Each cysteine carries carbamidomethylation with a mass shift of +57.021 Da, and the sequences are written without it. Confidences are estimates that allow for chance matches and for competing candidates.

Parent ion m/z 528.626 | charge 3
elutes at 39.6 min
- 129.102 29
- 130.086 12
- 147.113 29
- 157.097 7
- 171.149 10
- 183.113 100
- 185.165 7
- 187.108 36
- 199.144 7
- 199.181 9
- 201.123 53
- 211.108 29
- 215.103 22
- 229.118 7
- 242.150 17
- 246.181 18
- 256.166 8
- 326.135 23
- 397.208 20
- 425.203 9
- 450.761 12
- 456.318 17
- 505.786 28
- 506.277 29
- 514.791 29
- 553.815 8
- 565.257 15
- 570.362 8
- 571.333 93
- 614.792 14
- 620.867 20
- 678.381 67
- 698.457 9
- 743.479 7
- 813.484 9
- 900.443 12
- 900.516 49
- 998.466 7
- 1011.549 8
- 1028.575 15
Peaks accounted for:
  147.113 y1 +K
  246.181 y2 +V
  456.318 y4 +PL
  570.362 y5 +N
  698.457 y6 +K
  813.484 y7 +D
  900.516 y8 +S
  450.761 y8 2+
  1028.575 y9 +Q
  514.791 y9 2+
  571.333 y10 2+ +I
  620.867 y11 2+ +V
  678.381 y12 2+ +D
  229.118 b2 +EV
  129.102 y1-H2O
  130.086 y1-NH3
  1011.549 y9-NH3
  505.786 y9-H2O 2+
  506.277 y9-NH3 2+
  211.108 b2-H2O
  326.135 b3-H2O
  425.203 b4-H2O
  201.123 a2
  187.108 internal-VD-CO
  215.103 internal-VD
  242.150 internal-IQ
Top hit: EVDVIQSDKNPLVK (very strong, 99%)
Formula: C69H118N18O24
Theoretical neutral mass: 1582.8566 Da
Protein: RCK C-terminal domain-containing protein (SMUL_1690, A0AA86ALR8)
Protein positions: 405-418
Organism: Sulfurospirillum multivorans
Observed mass: 1582.856 Da

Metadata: Species listed for the study: Sulfurospirillum multivorans and Sulfurospirillum cavolei NBRC 109482. The sample: material: cells; extract: crude extract, short SDS gel cleanup. Peptides were generated by digestion with trypsin. Fragmentation by HCD; spectra measured on Orbitrap Fusion.